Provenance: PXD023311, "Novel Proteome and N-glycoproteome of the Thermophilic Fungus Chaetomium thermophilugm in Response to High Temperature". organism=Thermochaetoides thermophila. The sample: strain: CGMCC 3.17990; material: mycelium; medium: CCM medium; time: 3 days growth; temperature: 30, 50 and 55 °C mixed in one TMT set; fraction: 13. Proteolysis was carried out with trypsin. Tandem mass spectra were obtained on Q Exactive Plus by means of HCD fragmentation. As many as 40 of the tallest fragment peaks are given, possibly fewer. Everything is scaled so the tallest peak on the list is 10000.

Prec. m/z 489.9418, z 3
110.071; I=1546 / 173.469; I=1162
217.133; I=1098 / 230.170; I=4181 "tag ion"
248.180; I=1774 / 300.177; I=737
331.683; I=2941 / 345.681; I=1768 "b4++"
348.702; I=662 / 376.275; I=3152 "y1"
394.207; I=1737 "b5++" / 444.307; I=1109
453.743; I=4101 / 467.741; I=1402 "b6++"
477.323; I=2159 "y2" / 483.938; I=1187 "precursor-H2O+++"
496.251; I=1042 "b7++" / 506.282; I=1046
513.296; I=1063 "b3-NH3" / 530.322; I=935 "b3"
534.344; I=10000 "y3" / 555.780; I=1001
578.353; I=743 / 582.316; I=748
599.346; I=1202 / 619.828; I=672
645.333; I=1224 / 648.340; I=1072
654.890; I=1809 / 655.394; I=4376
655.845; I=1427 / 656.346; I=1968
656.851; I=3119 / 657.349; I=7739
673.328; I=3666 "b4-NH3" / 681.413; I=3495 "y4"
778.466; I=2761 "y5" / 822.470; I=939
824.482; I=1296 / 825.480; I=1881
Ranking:
1. [TMT6plex]-RGSC[Carbamidomethyl]PFGTK[TMT6plex]: 99%
Matched intensity: 45%
Bond coverage: 6 of 8
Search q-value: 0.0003
Organism: Chaetomium thermophilum
Observed mass: 1466.804 Da